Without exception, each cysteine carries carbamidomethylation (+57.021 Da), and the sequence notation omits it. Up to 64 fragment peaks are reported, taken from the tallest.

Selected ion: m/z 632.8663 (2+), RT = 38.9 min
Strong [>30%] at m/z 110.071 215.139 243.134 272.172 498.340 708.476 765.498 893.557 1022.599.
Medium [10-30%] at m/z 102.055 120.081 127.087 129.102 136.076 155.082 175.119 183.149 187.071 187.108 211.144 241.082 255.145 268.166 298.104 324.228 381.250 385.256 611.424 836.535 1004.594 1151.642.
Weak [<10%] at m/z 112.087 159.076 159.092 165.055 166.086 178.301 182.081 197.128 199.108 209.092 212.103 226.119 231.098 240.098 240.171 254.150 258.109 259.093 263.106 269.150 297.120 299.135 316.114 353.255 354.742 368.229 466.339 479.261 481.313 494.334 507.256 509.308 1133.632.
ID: LEEGAGPILIPR
ID confidence: firm, 99%
Other contenders: none
Modifications: none | Formula: C57H97N15O17 | Intensity explained: 80% | Protein: Oxaloacetate tautomerase FAHD1, mitochondrial (O3P69_014703, A0AAW0U285) | Residues: 55-66 | Termini: one end was not made by the enzyme
Annotated peaks:
175.119,y_1 +R
272.172,y_2 +P
385.256,y_3 +I
498.340,y_4 +L
611.424,y_5 +I
708.476,y_6 +P
354.742,y_6^2+
765.498,y_7 +G
836.535,y_8 +A
893.557,y_9 +G
1022.599,y_10 +E
1151.642,y_11 +E
243.134,b_2 +LE
255.145,y_2-NH3
368.229,y_3-NH3
481.313,y_4-NH3
1004.594,y_10-H2O
1133.632,y_11-H2O
215.139,a_2
127.087,GP-CO internal
155.082,GP internal
159.076,EG-CO internal
183.149,PI-CO internal
187.071,EG internal
211.144,PI internal
226.119,AGP internal
231.098,EE-CO internal
240.098,EGA-H2O internal
241.082,EE-H2O internal
258.109,EGA internal
259.093,EE internal
268.166,GPI internal
298.104,EEG-H2O internal
316.114,EEG internal
324.228,PIL internal
381.250,GPIL internal
102.055,Imm-E
112.087,Imm-R-NH3

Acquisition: This sample is of Scylla paramamosain origin. Protease for the digest: trypsin. Fragmentation was carried out by HCD, with Orbitrap Fusion Lumos as the instrument.